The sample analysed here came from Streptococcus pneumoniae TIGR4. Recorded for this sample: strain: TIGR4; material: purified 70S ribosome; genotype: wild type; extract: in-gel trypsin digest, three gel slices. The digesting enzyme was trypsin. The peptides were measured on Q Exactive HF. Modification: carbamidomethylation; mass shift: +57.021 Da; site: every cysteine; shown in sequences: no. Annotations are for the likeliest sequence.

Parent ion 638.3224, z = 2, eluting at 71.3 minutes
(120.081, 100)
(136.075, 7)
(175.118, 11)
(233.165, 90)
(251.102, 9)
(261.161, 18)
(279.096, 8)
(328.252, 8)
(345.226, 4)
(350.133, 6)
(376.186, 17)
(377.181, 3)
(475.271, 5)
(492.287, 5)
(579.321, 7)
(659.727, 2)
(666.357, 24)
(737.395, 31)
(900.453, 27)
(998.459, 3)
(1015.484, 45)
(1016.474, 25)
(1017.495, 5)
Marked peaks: [(120.08, "imm(F)"), (233.17, "a2"), (1015.48, "y9"), (737.40, "y7"), (900.45, "y8"), (666.36, "y6"), (261.16, "b2"), (376.19, "b3"), (175.12, "y1"), (251.10, "internal DY-CO"), (279.10, "internal DY"), (136.08, "imm(Y)"), (579.32, "y5"), (350.13, "internal DYA"), (492.29, "y4"), (475.27, "y4-NH3"), (345.23, "y3"), (998.46, "y9-NH3")]
Hits:
* FIDYASSFGLR, 99%
PTMs: none; Formula: C60H86N14O17; Precursor error: +0.6 ppm; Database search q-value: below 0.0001; From protein: Ribonuclease R (rnr, A0A0H2UPW1); Location: 487-497; Observed mass: 1274.630 Da; Stretches of unproven order: F1-I2, G9-L10